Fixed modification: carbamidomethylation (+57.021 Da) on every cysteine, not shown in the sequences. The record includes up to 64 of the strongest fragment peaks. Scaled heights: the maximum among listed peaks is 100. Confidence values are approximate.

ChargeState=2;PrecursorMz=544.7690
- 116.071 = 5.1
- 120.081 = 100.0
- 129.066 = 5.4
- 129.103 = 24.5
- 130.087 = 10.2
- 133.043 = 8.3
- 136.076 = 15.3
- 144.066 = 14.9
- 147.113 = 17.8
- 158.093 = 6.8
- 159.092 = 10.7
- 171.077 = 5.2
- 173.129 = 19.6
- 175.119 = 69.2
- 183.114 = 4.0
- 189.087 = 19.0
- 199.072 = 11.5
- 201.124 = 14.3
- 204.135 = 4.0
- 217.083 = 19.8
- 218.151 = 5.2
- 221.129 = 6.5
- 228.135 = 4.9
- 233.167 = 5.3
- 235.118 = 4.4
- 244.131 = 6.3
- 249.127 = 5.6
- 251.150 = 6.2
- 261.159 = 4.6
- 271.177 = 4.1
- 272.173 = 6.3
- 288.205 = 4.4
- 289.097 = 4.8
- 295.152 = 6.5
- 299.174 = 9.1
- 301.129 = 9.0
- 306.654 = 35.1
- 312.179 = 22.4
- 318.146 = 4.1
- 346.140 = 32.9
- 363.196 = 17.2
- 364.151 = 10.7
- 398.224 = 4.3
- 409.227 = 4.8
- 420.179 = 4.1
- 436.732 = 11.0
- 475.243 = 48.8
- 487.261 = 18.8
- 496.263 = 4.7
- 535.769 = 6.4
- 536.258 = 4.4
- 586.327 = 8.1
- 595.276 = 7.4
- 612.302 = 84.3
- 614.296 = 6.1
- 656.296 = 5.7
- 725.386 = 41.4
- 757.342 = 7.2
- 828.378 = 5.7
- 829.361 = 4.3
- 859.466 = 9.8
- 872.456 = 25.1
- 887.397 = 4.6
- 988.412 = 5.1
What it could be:
#1 DTFLHYHR - 99%
Molecular formula: C50H69N15O13 | Matched intensity: 69% | Backbone bonds with an ion: 6 of 7 | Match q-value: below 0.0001 | Neutral mass: 1087.523 Da
Peak assignments: 120.081 = immonium F, 136.076 = immonium Y, 158.093 = y1-NH3, 175.119 = y1, 189.087 = a2, 199.072 = b2-H2O, 217.083 = b2, 221.129 = internal-TF-CO, 233.167 = internal-FL-CO, 249.127 = internal-TF, 251.150 = internal-LH, 261.159 = internal-FL, 295.152 = y2-NH3, 301.129 = internal-HY, 306.654 = y4++, 312.179 = y2, 346.140 = b3-H2O, 363.196 = y5++, 364.151 = b3, 436.732 = y6++, 475.243 = y3, 535.769 = precursor-H2O++, 536.258 = precursor-NH3++, 595.276 = y4-NH3, 612.302 = y4, 614.296 = b5, 725.386 = y5, 872.456 = y6

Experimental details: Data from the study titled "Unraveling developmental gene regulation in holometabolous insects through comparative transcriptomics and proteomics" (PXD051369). Material from Bombyx mori was analysed. Digestion of the proteins employed trypsin. Peptides were fragmented with HCD and the spectra were recorded on Orbitrap Exploris 480.